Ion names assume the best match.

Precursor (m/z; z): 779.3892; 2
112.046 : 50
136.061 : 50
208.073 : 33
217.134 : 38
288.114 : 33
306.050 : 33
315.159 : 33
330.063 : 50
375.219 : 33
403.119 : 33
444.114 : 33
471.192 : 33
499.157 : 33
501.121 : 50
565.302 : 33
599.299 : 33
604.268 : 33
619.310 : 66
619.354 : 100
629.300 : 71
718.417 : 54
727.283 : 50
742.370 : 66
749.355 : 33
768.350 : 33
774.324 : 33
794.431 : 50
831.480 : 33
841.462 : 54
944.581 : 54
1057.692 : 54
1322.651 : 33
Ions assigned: y3+ at 375.219, y5+ at 619.354, b6-H3PO4+ at 629.300, y6+ at 718.417, b6+ at 727.283, b7-H3PO4+ at 742.370, b8-H3PO4+ at 841.462, y8+ at 944.581
Putative peptide: M[Oxidation]S[Phospho]ADLLIVPFIDK
Est. probability: 90%
Chemical formula: C68H113N14O23PS | Precursor error: +4.9 ppm | Intensity explained: 34% | Cleavages seen: 5 of 12 | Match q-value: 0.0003 | Protein's organism: Escherichia coli | Observed mass: 1556.764 Da | Stretches of unproven order: M1-L5, P9-F10, I11-K13

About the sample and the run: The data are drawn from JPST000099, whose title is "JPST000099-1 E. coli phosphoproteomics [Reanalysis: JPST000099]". Sample origin: Escherichia coli. Recorded for this sample: extract: phosphopeptide enrichment. Peptides were produced with trypsin as the protease. Data were collected on TripleTOF 5600.